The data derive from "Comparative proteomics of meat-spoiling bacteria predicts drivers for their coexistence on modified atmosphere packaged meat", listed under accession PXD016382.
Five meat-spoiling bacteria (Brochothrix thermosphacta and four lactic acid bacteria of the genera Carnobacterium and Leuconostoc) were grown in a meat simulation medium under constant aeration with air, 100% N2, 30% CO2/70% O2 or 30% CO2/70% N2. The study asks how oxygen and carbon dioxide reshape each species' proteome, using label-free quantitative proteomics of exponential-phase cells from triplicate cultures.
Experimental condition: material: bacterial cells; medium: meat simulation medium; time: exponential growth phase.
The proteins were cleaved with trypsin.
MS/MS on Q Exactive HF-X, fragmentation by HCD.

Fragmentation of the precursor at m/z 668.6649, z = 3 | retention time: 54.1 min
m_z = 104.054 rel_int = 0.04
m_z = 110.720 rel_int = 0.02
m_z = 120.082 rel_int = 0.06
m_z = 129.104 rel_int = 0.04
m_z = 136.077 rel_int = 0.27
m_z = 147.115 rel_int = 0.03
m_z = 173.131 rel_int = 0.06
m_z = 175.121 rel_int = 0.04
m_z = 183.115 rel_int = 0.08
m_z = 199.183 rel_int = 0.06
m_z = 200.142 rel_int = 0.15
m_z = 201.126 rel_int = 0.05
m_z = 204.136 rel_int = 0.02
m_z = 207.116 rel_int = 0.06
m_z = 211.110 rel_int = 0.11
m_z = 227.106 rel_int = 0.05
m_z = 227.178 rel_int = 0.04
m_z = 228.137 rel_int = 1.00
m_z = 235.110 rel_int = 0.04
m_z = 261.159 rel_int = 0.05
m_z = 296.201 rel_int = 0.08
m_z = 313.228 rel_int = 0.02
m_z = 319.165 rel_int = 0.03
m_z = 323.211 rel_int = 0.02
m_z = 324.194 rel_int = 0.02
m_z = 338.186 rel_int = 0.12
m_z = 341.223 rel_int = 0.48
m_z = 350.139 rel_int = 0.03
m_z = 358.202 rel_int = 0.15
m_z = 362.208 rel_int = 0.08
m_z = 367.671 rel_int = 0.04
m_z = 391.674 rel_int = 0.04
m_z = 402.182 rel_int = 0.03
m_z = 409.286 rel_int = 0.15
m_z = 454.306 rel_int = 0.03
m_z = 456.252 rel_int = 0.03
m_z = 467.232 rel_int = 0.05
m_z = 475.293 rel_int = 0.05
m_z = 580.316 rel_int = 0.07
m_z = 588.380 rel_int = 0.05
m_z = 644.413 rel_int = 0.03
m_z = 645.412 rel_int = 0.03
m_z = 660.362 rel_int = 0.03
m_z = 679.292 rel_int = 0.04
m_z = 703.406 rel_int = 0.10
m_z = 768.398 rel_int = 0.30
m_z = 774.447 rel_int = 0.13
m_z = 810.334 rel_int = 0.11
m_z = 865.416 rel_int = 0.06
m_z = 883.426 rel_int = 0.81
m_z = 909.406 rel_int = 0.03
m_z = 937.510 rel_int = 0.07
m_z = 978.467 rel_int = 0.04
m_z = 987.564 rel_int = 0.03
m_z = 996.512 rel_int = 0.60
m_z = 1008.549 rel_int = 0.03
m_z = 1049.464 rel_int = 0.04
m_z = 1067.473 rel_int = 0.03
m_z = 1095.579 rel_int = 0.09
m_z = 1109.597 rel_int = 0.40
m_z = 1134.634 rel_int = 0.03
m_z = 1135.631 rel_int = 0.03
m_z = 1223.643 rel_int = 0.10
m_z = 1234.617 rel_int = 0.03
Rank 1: YTHYNMVSAYADLLTNK
Conf.: firm, 99%
Also possible: none
Modifications: none
Molecular formula: C90H134N22O28S
Calculated mass: 2002.9459 Da
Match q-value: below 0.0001
Order not fixed by the main ion series: Y1-H3, Y4-N5
Interpreted peaks: 104.054 is immonium M, 129.104 is y1-H2O, 136.077 is immonium Y, 147.115 is y1, 261.159 is y2, 362.208 is y3, 402.182 is b3, 475.293 is y4, 588.380 is y5, 679.292 is b5, 703.406 is y6, 774.447 is y7, 810.334 is b6, 909.406 is b7, 937.510 is y8, 1008.549 is y9, 1049.464 is b9-H2O, 1067.473 is b9, 1095.579 is y10
Likely interfering peptide: INLLDTSLEYR (2+), giving 175.121 is y1, 228.137 is b2, 338.186 is y2, 341.223 is b3, 454.306 is b4, 467.232 is y3, 580.316 is y4, 768.398 is y6, 883.426 is y7, 996.512 is y8, 1109.597 is y9, 1223.643 is y10